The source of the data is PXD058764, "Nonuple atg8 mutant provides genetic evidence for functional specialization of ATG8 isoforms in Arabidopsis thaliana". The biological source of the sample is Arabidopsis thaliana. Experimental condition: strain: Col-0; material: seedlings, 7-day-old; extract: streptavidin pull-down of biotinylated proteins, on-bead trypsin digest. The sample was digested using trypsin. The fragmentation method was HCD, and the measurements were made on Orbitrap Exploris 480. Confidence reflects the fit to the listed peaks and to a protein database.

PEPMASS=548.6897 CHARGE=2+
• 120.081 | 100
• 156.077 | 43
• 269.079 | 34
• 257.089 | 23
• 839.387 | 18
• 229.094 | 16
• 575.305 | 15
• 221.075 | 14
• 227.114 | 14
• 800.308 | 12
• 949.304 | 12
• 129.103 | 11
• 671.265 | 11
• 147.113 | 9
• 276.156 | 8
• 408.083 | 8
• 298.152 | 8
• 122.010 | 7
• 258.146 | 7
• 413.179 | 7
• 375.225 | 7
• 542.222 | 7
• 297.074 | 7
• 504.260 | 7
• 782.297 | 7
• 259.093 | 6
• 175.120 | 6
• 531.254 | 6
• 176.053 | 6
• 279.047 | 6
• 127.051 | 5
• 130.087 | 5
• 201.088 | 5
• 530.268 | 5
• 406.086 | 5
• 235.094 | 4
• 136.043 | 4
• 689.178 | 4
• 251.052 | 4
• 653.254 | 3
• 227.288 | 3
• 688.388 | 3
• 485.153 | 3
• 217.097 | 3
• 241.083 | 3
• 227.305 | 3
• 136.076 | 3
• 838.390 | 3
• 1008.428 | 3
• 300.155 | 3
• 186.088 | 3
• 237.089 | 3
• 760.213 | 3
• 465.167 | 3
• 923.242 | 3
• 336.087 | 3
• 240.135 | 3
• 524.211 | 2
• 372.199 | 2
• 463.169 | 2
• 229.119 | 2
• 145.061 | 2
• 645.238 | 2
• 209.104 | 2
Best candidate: FC[Methylthio]EEEDAAH
Est. probability: 99%
PTMs: methylthio (MMTS) blocking on C2 | Intensity explained: 52% | Backbone bonds with an ion: 8 of 8 | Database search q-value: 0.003 | Residues whose order the peaks leave open: none
Annotated peaks: 156.077 = y1; 227.114 = y2; 298.152 = y3; 413.179 = y4; 542.222 = y5; 671.265 = y6; 800.308 = y7; 949.304 = y8; 297.074 = b2; 209.104 = y2-H2O; 524.211 = y5-H2O; 653.254 = y6-H2O; 782.297 = y7-H2O; 269.079 = a2; 241.083 = internal-EE-H2O; 251.052 = internal-C[Methylthio]E-CO; 259.093 = internal-EE; 279.047 = internal-C[Methylthio]E; 120.081 = immonium F